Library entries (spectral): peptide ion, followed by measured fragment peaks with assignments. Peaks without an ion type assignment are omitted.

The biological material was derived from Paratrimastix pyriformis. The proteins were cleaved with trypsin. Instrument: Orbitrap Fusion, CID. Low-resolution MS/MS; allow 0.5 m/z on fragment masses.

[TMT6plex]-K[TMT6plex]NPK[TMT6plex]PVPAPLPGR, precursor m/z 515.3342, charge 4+
1. 354.29 [4] = y7^2
2. 442.14 [39] = y4
3. 443.23 [9] = y4 iso1
4. 451.41 [100] = b6^3
5. 483.82 [9] = b7^3
6. 507.48 [73] = b8^3
7. 539.36 [21] = y5
8. 540.33 [4] = y5 iso1
9. 577.51 [20] = b10^3
10. 610.32 [6] = y6
11. 676.62 [17] = b6^2
12. 707.36 [32] = y7
13. 708.46 [9] = y7 iso1
14. 736.47 [5] = y12^2
15. 903.48 [9] = y9
Probability correct: 0.99

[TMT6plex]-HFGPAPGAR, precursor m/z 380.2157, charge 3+
1. 120.16 [8] = imm F
2. 175.16 [2] = y1
3. 200.79 [17] = y4^2
4. 257.72 [9] = b2^2
5. 284.78 [42] = y6^2
6. 286.29 [47] = b3^2
7. 303.24 [6] = y3
8. 313.34 [9] = y7^2
9. 334.78 [18] = b4^2
10. 367.20 [33] = b1
11. 368.24 [3] = b1 iso1
12. 370.32 [100] = b5^2
13. 400.23 [95] = y4
14. 401.17 [11] = y4 iso1
15. 471.27 [11] = y5
16. 472.35 [2] = y5 iso1
17. 482.90 [2] = b8^2
18. 514.22 [8] = b2
19. 515.29 [1] = b2 iso1
20. 568.26 [25] = y6
21. 569.33 [5] = y6 iso1
22. 571.31 [37] = b3
23. 572.28 [5] = b3 iso1
24. 625.30 [6] = y7
25. 739.55 [7] = b5
Probability correct: 0.99